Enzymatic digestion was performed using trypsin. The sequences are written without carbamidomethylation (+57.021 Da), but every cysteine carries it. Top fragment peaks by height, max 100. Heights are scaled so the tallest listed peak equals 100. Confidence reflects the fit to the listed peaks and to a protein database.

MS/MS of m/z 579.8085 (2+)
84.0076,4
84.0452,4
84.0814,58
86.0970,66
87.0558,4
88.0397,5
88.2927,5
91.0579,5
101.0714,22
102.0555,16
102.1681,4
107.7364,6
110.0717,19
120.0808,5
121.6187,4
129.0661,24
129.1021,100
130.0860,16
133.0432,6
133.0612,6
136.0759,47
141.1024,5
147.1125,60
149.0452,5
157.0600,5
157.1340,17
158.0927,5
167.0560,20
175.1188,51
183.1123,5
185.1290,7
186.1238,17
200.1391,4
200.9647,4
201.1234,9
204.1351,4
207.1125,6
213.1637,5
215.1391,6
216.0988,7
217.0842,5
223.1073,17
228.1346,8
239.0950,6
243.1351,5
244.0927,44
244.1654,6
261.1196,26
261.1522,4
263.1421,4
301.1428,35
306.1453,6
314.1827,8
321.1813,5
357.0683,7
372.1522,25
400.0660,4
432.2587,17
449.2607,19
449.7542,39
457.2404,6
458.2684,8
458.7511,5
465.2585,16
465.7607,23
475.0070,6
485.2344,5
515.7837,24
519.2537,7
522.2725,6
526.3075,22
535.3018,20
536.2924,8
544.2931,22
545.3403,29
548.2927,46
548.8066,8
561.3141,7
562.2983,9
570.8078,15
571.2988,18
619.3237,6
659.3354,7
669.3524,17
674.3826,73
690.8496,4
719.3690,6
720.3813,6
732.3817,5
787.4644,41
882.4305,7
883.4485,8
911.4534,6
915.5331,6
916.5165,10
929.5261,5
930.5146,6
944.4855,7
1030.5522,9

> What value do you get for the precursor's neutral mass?
1157.602 Da. Working: subtract the proton mass 1.00728 from the m/z, then multiply by 2.

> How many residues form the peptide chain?
The peptide is 10 residues long.

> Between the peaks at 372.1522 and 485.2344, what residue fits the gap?
The residue matching the gap of 113.0822 is leucine or isoleucine (L/I), residue mass 113.0841.

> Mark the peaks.
147.11 -> y1, 432.26 -> y3, 545.34 -> y4, 674.38 -> y5, 787.46 -> y6, 915.53 -> y7, 458.27 -> y7++, 1030.55 -> y8, 515.78 -> y8++, 544.29 -> y9++, 129.07 -> b2, 244.09 -> b3, 372.15 -> b4, 485.23 -> b5, 129.10 -> y1-H2O, 130.09 -> y1-NH3, 449.26 -> y7-H2O++, 449.75 -> y7-NH3++, 101.07 -> a2, 216.10 -> a3, 457.24 -> a5, 570.81 -> precursor-H2O++, 571.30 -> precursor-NH3++, 84.05 -> immonium E-H2O, 84.08 -> immonium K-NH3, 86.10 -> immonium L/I, 88.04 -> immonium D, 102.06 -> immonium E

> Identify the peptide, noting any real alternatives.
AGDQIEIREK, probability 99%

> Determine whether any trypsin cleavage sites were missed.
Cleavage did not occur after R8; the total is 1.

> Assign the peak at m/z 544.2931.
The ion observed at m/z 544.2931 is y9++. It represents the last 9 residues (GDQIEIREK), charge 2+.

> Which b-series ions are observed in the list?
b2, b3, b4 and b5.